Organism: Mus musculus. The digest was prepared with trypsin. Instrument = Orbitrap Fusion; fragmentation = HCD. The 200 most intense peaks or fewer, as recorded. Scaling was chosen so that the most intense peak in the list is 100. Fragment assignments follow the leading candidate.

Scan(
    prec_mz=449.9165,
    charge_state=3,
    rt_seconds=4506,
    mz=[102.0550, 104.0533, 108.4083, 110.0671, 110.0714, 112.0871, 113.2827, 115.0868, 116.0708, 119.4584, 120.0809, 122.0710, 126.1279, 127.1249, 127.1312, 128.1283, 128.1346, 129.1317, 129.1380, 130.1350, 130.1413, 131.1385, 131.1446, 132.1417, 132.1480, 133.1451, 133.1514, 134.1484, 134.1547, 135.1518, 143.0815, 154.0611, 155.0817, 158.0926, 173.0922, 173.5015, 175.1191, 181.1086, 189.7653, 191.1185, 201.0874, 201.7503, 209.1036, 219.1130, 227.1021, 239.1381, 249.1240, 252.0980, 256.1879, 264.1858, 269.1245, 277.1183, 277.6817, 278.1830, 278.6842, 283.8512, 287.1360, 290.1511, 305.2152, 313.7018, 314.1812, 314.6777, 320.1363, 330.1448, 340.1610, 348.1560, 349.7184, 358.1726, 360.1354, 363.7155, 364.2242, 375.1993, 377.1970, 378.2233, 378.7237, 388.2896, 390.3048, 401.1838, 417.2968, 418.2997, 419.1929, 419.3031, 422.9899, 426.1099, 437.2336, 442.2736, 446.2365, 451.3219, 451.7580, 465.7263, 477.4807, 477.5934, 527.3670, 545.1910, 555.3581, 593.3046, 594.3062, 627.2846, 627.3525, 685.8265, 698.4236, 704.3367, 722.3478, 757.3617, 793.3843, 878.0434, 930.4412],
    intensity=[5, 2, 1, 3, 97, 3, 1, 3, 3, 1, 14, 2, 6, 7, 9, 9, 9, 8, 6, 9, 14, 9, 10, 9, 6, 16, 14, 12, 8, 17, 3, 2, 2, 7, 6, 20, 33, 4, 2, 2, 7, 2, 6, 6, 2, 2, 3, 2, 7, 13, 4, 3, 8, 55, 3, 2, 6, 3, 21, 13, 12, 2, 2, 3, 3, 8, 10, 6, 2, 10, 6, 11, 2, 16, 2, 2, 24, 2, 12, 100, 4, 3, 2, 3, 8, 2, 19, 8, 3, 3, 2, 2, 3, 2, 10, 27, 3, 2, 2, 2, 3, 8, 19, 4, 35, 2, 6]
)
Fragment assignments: imm(E) 102.0550; imm(H) 110.0714; imm(R-NH3) 112.0871; internal AA-CO 115.0868; imm(F) 120.0809; reporter 126.1279; reporter 127.1249; reporter 127.1312; reporter 128.1283; reporter 128.1346; reporter 129.1317; reporter 129.1380; reporter 130.1350; reporter 130.1413; reporter 131.1385; reporter 131.1446; reporter 132.1417; reporter 132.1480; reporter 133.1451; reporter 133.1514; reporter 134.1484; reporter 134.1547; reporter 135.1518; internal AA 143.0815; y1-NH3 158.0926; internal AE-CO 173.0922; y1 175.1191; internal HA-CO 181.1086; internal FA-CO 191.1185; internal AE 201.0874; internal HA 209.1036; internal FA 219.1130; internal EF-CO 249.1240; internal EF 277.1183; b2(2+) 278.1830; b2(2+) iso1 278.6842; y2-NH3 287.1360; internal FAA 290.1511; intact tag 305.2152; b3(2+) 313.7018; internal AEF-H2O 330.1448; internal AEF 348.1560; y3-NH3 358.1726; y3 375.1993; b4(2+) 378.2233; b4(2+) iso1 378.7237; a1 390.3048; b1 418.2997; internal AEFA 419.1929; b1 iso1 419.3031; y4 446.2365; b5(2+) 451.7580; y8(2+) 465.7263; a2 527.3670; b2 555.3581; y5 593.3046; y5 iso1 594.3062; y6-H2O 704.3367; y6 722.3478; y7 793.3843; y8 930.4412
Proposed sequence: [TMTpro]-LHAEFAAER - confident, 99%
Modified residues: a TMTpro tag on the N-terminus; Molecular formula: C54[13C]7H95N15[15N]2O17; Precursor mass error: +0.7 ppm; Explained intensity: 81%; Cleavages seen: 7 of 8; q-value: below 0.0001; Organism: Mus musculus; Measured neutral mass: 1346.728 Da